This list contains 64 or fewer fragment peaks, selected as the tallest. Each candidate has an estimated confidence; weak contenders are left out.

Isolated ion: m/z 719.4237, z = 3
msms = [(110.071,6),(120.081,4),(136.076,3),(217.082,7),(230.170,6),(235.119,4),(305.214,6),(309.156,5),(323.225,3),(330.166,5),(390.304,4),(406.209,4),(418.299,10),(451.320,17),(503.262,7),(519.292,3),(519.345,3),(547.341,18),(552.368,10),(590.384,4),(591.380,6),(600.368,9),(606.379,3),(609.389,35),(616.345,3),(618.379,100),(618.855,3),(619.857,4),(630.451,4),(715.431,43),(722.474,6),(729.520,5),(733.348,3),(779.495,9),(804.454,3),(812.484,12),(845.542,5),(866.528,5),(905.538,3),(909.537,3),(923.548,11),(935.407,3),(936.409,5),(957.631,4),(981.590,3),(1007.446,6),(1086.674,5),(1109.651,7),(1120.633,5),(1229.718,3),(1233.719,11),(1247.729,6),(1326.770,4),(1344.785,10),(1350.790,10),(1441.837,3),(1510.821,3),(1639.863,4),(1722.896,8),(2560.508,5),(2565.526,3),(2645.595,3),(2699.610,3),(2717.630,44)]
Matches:
1) [TMTpro]-LEAPPPPNLGSGLGTK[TMTpro] - 0.99
Modifications: a TMTpro tag on the N-terminus and a TMTpro tag on K16; Monoisotopic mass: 2155.2498 Da; Bonds covered: 14 of 15; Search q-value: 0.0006; Neutral mass: 2155.249 Da
Interpreted peaks:
m/z 618.379: b3
m/z 715.431: b4
m/z 609.389: y3
m/z 547.341: b2
m/z 451.320: y1
m/z 812.484: b5
m/z 923.548: y7
m/z 1233.719: b9
m/z 1344.785: y11
m/z 552.368: y2
m/z 418.299: b1
m/z 779.495: y5
m/z 600.368: b3-H2O
m/z 503.262: internal-PPPPN
m/z 591.380: y3-H2O
m/z 722.474: y4
m/z 305.214: intact tag
m/z 1247.729: y10
m/z 866.528: y6
m/z 309.156: internal-PPN
m/z 1120.633: b8
m/z 1326.770: y11-H2O
m/z 406.209: internal-PPPN
m/z 590.384: a3
m/z 390.304: a1
m/z 1229.718: y10-H2O
m/z 1441.837: y12
m/z 909.537: b6
m/z 905.538: y7-H2O
m/z 616.345: internal-PPPPNL
m/z 519.292: internal-PPPNL
m/z 519.345: a2

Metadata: Biological source: Rattus norvegicus. Experimental condition: material: hippocampus; time: young adult (8 weeks old at start); tmt mix: ethanol gavage and water gavage rats; fraction: 8. enzyme=trypsin. Which instrument? Q Exactive HF.